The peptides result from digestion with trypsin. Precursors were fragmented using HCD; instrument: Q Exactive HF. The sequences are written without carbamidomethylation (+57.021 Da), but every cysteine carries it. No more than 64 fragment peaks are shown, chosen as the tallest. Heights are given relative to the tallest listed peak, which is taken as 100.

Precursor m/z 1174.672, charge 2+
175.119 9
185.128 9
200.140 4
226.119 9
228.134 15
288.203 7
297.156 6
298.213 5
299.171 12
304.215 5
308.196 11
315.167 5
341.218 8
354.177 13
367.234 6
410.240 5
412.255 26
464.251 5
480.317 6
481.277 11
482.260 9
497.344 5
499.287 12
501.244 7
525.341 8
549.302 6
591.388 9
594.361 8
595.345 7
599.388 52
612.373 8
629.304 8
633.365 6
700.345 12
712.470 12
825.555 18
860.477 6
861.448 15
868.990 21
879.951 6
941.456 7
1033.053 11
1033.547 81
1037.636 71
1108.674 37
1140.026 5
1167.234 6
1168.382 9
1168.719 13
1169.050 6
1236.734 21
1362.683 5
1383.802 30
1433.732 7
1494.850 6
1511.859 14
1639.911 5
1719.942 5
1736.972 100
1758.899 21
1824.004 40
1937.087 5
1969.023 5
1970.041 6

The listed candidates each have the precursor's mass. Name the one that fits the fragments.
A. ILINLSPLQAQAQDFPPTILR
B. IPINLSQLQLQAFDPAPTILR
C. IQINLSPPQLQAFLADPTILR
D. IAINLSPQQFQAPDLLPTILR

D; IAINLSPQQFQAPDLLPTILR. The matched b and y ions number 3 for A, 3 for B, 3 for C and 20 for D.

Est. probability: 99%
Matched peaks: y1 175.12 | b2 185.13 | internal-IN-CO 200.14 | internal-PQ 226.12 | internal-IN 228.13 | y2 288.20 | internal-QAP 297.16 | b3 298.21 | internal-AIN 299.17 | internal-NLS 315.17 | internal-INL 341.22 | internal-PQQ 354.18 | b4 412.26 | a5 497.34 | internal-PQQF 501.24 | b5 525.34 | b6-H2O 594.36 | b6-NH3 595.35 | y5 599.39 | b6 612.37 | internal-PQQFQ 629.30 | internal-PQQFQA 700.35 | y6 712.47 | y7 825.56 | y15-NH3++ 860.48 | y15++ 868.99 | y9 1037.64 | y10 1108.67 | y11 1236.73 | y12 1383.80 | y13 1511.86 | y14 1639.91 | y15-NH3 1719.94 | y15 1736.97 | y16 1824.00 | y17 1937.09